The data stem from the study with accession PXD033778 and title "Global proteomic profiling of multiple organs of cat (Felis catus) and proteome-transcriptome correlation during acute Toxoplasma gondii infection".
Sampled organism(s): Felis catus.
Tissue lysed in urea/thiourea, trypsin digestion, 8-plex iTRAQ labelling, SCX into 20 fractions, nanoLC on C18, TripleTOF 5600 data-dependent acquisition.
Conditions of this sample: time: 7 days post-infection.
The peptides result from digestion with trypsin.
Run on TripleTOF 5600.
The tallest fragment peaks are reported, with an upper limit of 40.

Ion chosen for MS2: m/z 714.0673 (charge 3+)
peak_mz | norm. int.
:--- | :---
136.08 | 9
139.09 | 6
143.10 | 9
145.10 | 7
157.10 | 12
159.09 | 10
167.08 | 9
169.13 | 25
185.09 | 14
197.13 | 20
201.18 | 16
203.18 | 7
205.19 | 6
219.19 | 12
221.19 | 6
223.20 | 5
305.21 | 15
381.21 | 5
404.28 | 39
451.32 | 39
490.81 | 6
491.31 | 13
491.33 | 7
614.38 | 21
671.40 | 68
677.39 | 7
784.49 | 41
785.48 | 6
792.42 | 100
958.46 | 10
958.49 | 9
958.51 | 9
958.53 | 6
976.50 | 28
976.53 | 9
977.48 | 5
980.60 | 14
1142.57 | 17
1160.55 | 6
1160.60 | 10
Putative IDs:
- (+304.21)-VSWDPSPSPVLGYK(+304.21)	near certain, 99%
Modified residues: an iTRAQ 8-plex tag on the N-terminus and an iTRAQ 8-plex tag on K14
Intensity explained: 78%
Taxon: Felis catus
Order not shown by the fragments: P5-S6, P7-S8, P9-V10
Marked peaks:
  136.08 immonium Y
  157.10 int(PS-CO)
  159.09 immonium W
  167.08 int(PS-H2O)
  169.13 int(PV-CO)
  185.09 int(PS)
  197.13 int(PV)
  381.21 int(PSPV)
  404.28 b(1)
  451.32 y(1)
  490.81 y(6) 2+
  491.31 b(2)
  614.38 y(2)
  671.40 y(3)
  677.39 b(3)
  784.49 y(4)
  792.42 b(4)
  958.49 b(6)-H2O
  976.50 b(6)
  980.60 y(6)
  1142.57 b(8)-H2O
  1160.60 b(8)